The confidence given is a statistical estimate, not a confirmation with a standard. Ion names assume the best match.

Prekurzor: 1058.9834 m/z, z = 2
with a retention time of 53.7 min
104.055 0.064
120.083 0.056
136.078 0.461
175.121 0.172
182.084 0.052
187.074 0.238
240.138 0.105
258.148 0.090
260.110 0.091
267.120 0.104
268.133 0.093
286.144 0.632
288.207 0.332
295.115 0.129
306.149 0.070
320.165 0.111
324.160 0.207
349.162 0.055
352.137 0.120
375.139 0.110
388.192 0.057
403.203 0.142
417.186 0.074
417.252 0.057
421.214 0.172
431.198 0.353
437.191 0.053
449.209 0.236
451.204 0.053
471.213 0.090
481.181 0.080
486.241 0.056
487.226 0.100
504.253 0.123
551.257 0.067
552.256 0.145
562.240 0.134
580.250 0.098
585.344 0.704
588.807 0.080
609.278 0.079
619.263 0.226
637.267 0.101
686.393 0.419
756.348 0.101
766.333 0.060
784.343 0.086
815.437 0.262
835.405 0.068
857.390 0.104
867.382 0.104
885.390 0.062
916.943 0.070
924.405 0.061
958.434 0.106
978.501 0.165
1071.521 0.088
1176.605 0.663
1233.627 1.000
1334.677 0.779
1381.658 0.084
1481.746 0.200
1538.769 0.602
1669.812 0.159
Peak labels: immonium M 104.055 | immonium F 120.083 | immonium Y 136.078 | y2-NH3 258.148 | b2 260.110 | b3 375.139 | y9-NH3(2+) 471.213 | y11-NH3(2+) 609.278 | y8 857.390 | y9 958.434 | y10 1071.521 | y12 1381.658
Possible peptides:
#1 MQDFDVFYLTGSDEHGQK	90%
Modified residues: none
Elemental formula: C93H133N23O32S
Theoretical neutral mass: 2115.9208 Da
Precursor error: +14.9 ppm
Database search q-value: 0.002
Protein: Methionine--tRNA ligase (metG, A0AAW8R6U2)
Residues: 40-57
Order not shown by the fragments: M1-Q2, F4-V6, F7-Y8, G11-K18
Another precursor seems to contribute: EGVYMGFTGPTYETPAEIR, charge 2, m/z 1059.51; its peaks: y1 175.121 | b2 187.074 | b3 286.144 | y2 288.207 | y3 417.252 | b4 449.209 | b5 580.250 | y5 585.344 | y6 686.393 | b7 784.343 | y7 815.437 | b8 885.390 | y8 978.501 | y10 1176.605 | y11 1233.627 | y12 1334.677 | y13 1481.746 | y14 1538.769 | y15 1669.812

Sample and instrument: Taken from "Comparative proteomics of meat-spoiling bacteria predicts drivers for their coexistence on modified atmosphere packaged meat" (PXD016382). Sample conditions: material: bacterial cells; medium: meat simulation medium; time: exponential growth phase. Proteins were cut into peptides with trypsin. Note that the data were acquired on Q Exactive HF-X with HCD fragmentation.